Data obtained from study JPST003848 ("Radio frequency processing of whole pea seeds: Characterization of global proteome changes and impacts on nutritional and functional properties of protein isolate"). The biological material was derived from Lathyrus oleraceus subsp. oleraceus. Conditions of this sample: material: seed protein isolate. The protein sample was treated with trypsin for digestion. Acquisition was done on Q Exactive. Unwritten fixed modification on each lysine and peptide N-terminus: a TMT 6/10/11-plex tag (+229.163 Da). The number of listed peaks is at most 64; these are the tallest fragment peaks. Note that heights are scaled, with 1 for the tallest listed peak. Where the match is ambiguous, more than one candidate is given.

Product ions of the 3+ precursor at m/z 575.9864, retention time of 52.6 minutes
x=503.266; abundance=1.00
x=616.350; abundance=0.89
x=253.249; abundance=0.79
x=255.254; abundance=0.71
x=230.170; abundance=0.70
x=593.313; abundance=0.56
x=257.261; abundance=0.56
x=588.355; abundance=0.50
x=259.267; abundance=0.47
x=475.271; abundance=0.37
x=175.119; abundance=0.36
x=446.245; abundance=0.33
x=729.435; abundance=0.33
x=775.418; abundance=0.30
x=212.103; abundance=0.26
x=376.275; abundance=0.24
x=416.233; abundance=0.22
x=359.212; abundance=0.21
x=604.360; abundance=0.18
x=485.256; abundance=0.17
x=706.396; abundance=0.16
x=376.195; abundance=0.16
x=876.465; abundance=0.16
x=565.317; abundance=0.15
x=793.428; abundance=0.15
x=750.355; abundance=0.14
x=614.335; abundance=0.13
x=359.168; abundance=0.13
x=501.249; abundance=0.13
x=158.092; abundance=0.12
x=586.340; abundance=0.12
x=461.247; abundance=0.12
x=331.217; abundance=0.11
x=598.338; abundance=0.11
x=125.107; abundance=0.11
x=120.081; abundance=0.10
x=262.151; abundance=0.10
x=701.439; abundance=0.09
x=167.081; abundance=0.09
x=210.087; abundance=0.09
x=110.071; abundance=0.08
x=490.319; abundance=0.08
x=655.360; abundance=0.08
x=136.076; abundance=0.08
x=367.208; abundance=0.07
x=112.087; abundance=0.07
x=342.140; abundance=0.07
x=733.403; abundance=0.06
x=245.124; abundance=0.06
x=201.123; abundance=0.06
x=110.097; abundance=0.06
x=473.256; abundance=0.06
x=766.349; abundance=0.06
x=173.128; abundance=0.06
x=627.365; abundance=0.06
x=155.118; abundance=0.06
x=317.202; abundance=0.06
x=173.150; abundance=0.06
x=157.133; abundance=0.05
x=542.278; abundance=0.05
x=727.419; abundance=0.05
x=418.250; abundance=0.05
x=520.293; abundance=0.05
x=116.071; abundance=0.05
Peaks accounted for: {"120.081": "immonium F", "230.170": "cleaved tag", "317.202": "b1", "367.208": "y4²⁺", "376.275": "y1", "418.250": "a2", "446.245": "b2", "490.319": "y2", "565.317": "a3", "593.313": "b3", "604.360": "y3", "706.396": "b4", "733.403": "y4", "775.418": "b5-H2O", "793.428": "b5", "876.465": "b6-H2O"}
Likeliest peptide: SEFLSTVENNK, 0.99
Mods: only the fixed ones; Molecular formula: C70[13C]8H126N16[15N]2O25; Monoisotopic mass: 1724.9351 Da; Precursor error: +1.3 ppm; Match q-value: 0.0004; Protein: Puromycin-sensitive aminopeptidase (KIW84_070865, A0A9D4ZV57); Position in protein: 764-774; Neutral mass: 1724.937 Da; Order not shown by the fragments: T6-V7